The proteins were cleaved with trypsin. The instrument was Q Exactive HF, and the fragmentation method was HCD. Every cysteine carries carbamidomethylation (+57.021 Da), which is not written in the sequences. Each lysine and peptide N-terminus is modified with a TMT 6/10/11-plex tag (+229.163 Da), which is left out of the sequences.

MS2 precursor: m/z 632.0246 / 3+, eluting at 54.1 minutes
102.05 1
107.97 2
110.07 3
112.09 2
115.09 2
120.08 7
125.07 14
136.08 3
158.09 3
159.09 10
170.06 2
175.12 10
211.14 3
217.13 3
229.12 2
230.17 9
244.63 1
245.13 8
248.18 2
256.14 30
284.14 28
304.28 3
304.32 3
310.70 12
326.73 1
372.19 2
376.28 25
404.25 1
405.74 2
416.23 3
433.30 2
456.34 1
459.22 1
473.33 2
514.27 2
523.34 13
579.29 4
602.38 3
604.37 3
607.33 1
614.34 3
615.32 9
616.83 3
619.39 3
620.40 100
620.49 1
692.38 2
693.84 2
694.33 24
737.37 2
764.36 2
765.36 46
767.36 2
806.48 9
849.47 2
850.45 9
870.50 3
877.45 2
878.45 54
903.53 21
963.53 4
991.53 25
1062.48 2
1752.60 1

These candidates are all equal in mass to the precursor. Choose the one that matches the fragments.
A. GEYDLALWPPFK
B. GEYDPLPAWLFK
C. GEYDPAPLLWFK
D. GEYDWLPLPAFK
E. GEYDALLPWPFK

The answer is E. b and y ion matches: 10 for A, 5 for B, 5 for C, 5 for D and 12 for E.

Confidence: 0.99
Identified fragments:
| m/z | ion |
|---|---|
| 102.05 | imm(E) |
| 120.08 | imm(F) |
| 136.08 | imm(Y) |
| 159.09 | imm(W) |
| 211.14 | LP internal |
| 230.17 | intact tag |
| 256.14 | PW-CO internal |
| 284.14 | PW internal |
| 310.70 | y3^2+ |
| 376.28 | y1 |
| 416.23 | b2 |
| 523.34 | y2 |
| 579.29 | b3 |
| 602.38 | y3-H2O |
| 620.40 | y3 |
| 694.33 | b4 |
| 737.37 | a5 |
| 765.36 | b5 |
| 806.48 | y4 |
| 850.45 | a6 |
| 878.45 | b6 |
| 903.53 | y5 |
| 991.53 | b7 |